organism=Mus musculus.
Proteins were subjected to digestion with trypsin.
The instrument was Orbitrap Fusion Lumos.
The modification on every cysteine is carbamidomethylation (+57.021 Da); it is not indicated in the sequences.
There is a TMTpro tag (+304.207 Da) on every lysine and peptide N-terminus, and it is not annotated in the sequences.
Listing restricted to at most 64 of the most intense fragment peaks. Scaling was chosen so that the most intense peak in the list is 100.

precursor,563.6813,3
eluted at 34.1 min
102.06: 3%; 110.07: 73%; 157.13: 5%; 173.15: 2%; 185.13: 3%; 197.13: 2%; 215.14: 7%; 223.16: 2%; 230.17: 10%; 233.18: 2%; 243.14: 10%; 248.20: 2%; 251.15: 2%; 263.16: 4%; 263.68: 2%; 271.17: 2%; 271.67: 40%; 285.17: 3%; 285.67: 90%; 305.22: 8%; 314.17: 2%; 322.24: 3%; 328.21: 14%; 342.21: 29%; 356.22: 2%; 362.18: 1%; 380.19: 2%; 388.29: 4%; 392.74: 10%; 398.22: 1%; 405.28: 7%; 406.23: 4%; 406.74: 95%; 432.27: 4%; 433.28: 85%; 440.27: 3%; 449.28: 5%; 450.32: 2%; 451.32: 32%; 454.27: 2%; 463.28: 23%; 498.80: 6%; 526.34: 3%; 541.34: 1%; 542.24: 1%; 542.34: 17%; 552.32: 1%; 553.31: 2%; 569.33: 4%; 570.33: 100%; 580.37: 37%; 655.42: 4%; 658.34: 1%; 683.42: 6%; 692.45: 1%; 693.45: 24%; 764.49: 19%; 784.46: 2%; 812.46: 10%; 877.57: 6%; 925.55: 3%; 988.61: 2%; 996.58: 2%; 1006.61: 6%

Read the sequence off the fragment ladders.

Precursor: m/z 563.6813; charge: 3+; neutral mass: 1688.022 Da.

Series: y; read from: C-terminus; start: water plus a proton (19.018):
y1 451.32: +432.30 = K(+304.21)
y2 580.37: +129.05 = E
y3 693.45: +113.08 = L/I
y4 764.49: +71.04 = A
y5 877.57: +113.08 = L/I
y6 1006.61: +129.04 = E
Remaining mass between the last y ion and MH+: 682.42 = a gap, left open

Series: b; read from: N-terminus; start: a proton (1.007):
b1 433.28: +432.27 = Q with the terminal +304.21
b2 570.33: +137.05 = H
b3 683.42: +113.09 = L/I
b4 812.46: +129.04 = E
b5 925.55: +113.09 = L/I
b6 996.58: +71.03 = A
The whole peptide (MH+ - H2O) lies 674.44 above the last b ion, matching a gap, left open

Match: QHIELALEK, calculated mass 1688.012 Da. The mass differences alone cannot distinguish L from I.

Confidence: almost certain, 99%
Marked peaks:
* 102.06 = E immonium
* 110.07 = H immonium
* 157.13 = internal-LA-CO
* 185.13 = internal-LA
* 215.14 = internal-IE-CO
* 223.16 = internal-HI-CO
* 243.14 = internal-IE
* 251.15 = internal-HI
* 285.67 = b2++
* 305.22 = tag ion
* 314.17 = internal-ELA
* 342.21 = b3++
* 356.22 = internal-IEL
* 362.18 = internal-HIE-H2O
* 380.19 = internal-HIE
* 398.22 = b4-NH3++
* 405.28 = a1
* 406.74 = b4++
* 433.28 = b1
* 451.32 = y1
* 454.27 = b5-H2O++
* 463.28 = b5++
* 498.80 = b6++
* 542.34 = a2
* 552.32 = b2-H2O
* 553.31 = b2-NH3
* 570.33 = b2
* 580.37 = y2
* 655.42 = a3
* 683.42 = b3
* 693.45 = y3
* 764.49 = y4
* 812.46 = b4
* 877.57 = y5
* 925.55 = b5
* 988.61 = y6-H2O
* 996.58 = b6
* 1006.61 = y6